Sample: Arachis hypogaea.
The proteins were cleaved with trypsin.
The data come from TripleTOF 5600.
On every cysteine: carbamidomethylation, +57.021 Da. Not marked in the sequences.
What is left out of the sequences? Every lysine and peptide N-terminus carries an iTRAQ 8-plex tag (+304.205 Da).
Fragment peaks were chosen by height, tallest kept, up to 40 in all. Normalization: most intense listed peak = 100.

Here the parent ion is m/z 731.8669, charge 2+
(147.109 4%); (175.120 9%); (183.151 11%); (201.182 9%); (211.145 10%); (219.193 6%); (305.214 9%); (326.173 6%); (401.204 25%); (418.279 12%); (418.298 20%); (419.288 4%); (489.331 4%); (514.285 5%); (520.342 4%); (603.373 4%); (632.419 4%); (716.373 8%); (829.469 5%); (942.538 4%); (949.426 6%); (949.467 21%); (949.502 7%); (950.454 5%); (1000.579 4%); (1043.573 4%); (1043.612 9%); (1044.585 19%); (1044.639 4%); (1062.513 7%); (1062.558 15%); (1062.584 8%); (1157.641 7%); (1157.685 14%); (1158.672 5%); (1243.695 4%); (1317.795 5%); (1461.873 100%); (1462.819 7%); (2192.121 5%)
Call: IANCGELPLDG
Chance of being right: 99%
Next best: none found
Mods: only the fixed ones | Chemical formula: C55[13C]7H103N16[15N]O21S | Intensity explained: 25% | Cleavages seen: 5 of 10 | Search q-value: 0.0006 | Precursor neutral mass: 1461.719 Da | Order not shown by the fragments: C4-E6, P8-G11
Peaks accounted for:
| m/z | ion |
|---|---|
| 401.204 | y_4 |
| 949.467 | b_6 |
| 418.298 | b_1 |
| 1062.558 | b_7 |
| 305.214 | tag ion |
| 514.285 | y_5 |
| 489.331 | b_2 |
| 603.373 | b_3 |